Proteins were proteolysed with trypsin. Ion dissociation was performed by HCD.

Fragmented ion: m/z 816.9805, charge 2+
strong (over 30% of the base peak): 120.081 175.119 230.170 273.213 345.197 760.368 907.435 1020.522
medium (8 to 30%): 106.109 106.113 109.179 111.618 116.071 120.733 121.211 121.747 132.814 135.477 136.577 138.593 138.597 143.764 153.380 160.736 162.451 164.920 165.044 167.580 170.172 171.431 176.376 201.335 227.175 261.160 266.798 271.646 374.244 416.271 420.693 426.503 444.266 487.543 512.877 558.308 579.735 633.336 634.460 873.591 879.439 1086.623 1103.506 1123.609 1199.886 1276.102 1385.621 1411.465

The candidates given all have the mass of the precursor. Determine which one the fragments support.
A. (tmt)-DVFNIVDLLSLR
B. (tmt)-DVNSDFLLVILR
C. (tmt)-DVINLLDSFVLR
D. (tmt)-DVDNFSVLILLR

It's B: (tmt)-DVNSDFLLVILR.

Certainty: 99%
Annotated peaks:
- imm(F), 120.081
- y1, 175.119
- tag ion, 230.170
- b1, 345.197
- internal-FLL, 374.244
- a2, 416.271
- b2, 444.266
- b3, 558.308
- b5, 760.368
- y7, 873.591
- a6, 879.439
- b6, 907.435
- b7, 1020.522